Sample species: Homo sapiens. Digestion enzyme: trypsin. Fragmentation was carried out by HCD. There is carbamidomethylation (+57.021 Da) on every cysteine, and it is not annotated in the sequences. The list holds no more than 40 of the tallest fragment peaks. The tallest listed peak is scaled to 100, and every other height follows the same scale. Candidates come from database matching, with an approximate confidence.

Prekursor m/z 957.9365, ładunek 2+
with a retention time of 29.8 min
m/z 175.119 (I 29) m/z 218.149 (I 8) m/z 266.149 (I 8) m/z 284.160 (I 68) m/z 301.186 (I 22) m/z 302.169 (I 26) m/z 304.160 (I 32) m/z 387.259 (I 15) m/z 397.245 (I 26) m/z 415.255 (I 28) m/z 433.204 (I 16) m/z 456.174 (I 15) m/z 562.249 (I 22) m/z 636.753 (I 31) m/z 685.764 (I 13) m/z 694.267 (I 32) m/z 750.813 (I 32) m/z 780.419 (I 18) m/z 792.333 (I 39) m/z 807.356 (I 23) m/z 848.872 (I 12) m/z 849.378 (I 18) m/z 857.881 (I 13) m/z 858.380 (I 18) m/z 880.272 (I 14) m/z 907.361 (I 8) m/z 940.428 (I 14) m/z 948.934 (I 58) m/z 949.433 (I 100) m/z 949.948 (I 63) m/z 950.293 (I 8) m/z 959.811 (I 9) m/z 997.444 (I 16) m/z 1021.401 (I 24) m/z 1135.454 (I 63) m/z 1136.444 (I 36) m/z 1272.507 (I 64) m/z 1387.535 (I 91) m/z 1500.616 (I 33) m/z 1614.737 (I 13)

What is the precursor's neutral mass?
With 1.00728 as the proton mass, (m/z − 1.00728) × 2 = 1913.858 Da.

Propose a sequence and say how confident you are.
LSTLLN[Deamidated]HNNDTEEEER [99%]

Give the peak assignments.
{"y1": 175.119, "y2": 304.160, "y3": 433.204, "y4": 562.249, "y6": 792.333, "y7": 907.361, "y8": 1021.401, "y9": 1135.454, "y10": 1272.507, "y10^2": 636.753, "y11": 1387.535, "y11^2": 694.267, "y12": 1500.616, "y12^2": 750.813, "y13^2": 807.356, "y14^2": 857.881, "b3": 302.169, "b4": 415.255, "b7": 780.419, "y11-17^2": 685.764, "y14-18^2": 848.872, "y14-17^2": 849.378, "b3-18": 284.160, "b4-18": 397.245, "a4": 387.259, "precursor-18^2": 948.934, "precursor-17^2": 949.433, "y14^2 iso1": 858.380}

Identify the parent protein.
Nipped-B-like protein (NIPBL, Q6KC79), residues 1279 to 1294.

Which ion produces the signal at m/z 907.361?
The ion y7 gives the peak at m/z 907.361; it corresponds to the last 7 residues (DTEEEER), charge 1+.